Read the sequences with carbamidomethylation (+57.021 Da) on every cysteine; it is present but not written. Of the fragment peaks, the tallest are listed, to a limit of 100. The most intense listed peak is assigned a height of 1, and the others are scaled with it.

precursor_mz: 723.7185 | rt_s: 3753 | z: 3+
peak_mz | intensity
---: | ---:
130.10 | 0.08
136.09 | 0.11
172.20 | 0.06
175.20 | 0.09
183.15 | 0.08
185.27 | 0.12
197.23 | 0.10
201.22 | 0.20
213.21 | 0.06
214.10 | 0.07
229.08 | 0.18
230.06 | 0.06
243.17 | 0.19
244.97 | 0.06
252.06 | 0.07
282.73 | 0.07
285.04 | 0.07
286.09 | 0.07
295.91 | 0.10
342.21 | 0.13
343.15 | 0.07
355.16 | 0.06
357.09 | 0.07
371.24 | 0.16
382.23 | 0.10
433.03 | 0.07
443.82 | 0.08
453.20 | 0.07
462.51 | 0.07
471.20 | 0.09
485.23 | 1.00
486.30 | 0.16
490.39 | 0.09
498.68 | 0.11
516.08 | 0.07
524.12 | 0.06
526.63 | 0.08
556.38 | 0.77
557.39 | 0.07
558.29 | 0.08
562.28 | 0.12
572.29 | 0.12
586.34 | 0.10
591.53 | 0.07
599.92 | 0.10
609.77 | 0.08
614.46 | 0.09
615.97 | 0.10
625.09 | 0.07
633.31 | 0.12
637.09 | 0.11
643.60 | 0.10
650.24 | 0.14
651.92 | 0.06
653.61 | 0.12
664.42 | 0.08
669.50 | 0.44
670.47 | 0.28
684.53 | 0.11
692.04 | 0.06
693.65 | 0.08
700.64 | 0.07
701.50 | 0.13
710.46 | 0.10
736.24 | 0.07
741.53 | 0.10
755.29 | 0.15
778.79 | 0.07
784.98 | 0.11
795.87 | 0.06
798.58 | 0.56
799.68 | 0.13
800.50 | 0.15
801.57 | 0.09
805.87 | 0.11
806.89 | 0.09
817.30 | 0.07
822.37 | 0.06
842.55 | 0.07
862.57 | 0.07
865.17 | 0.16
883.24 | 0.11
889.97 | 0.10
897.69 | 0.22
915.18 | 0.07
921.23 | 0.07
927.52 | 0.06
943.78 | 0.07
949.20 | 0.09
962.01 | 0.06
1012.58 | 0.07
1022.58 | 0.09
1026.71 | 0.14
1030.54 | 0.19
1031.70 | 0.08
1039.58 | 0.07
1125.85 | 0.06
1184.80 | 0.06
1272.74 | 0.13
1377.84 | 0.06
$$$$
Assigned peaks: y1 +R (175.20); y4 +PNV (485.23); y5 +A (556.38); y6 +I (669.50); y7 +E (798.58); y8 +V (897.69); y9 +E (1026.71); y17++ (921.23); b2 +VT (201.22); b6 (614.46); b8 +DA (800.50); b10 +TE (1030.54); b10++ (516.08); b11++ +I (572.29); b12 +E (1272.74); b12++ (637.09); y3-NH3 (371.24); y16-H2O++ (862.57); b2-H2O (183.15); b10-H2O (1012.58); a7 (701.50); y4 13C (486.30); y5 13C (557.39); y7 13C (799.68); b8 13C (801.57); b10 13C (1031.70)
Hits:
  VTKVADDATEIEVEIAPNVR: 99%
Formula: C93H157N25O34
Precursor error: +0.5 ppm
Bonds covered: 12 of 19
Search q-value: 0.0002
Organism: Methylorubrum extorquens
Neutral mass: 2168.134 Da

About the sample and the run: Taxon: Methylorubrum extorquens PA1. The sample: strain: PA1; material: bacterial cells. The protein sample was treated with trypsin for digestion. The spectra come from Orbitrap Fusion, and fragmentation was by HCD. Expect fragment mass errors of up to 0.5 m/z.